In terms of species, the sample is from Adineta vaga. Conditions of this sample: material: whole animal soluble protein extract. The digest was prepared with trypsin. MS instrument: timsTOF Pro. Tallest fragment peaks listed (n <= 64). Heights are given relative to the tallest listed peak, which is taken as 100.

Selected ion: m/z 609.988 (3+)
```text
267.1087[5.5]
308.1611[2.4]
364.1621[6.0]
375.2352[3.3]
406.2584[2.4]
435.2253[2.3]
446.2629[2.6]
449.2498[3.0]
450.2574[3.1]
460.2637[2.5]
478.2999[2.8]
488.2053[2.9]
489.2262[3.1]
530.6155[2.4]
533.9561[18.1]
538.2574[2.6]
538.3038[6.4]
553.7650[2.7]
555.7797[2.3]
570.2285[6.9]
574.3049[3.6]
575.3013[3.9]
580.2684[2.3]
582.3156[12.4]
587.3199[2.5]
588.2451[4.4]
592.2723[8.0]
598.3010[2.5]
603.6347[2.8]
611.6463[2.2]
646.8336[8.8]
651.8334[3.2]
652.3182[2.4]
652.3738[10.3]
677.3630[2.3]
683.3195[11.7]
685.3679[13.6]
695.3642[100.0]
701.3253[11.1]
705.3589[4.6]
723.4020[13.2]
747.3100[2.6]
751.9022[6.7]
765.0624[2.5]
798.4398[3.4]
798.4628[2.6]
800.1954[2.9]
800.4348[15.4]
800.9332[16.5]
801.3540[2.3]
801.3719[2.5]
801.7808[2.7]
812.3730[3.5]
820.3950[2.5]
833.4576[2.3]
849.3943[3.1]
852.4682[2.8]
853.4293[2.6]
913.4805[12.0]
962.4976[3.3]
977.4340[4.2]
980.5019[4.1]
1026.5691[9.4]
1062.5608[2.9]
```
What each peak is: internal-EH 267.1087; b3-H2O 308.1611; internal-PEH 364.1621; y3 375.2352; b8-H2O²⁺ 449.2498; y13³⁺ 533.9561; y4 538.3038; y9²⁺ 582.3156; internal-PEHID 592.2723; y10²⁺ 646.8336; y5 685.3679; y11²⁺ 695.3642; internal-PEHIDI 705.3589; y12²⁺ 751.9022; y6 798.4398; y13²⁺ 800.4348; y13²⁺ M+1 800.9332; y7 913.4805; y8 1026.5691
Sequences that fit: {"EVPIPEHIDIFYLSR": "90%"}
Mods: none; Chemical formula: C86H130N20O24; Monoisotopic mass: 1826.9567 Da; Explained intensity: 61%; Bonds covered: 11 of 14; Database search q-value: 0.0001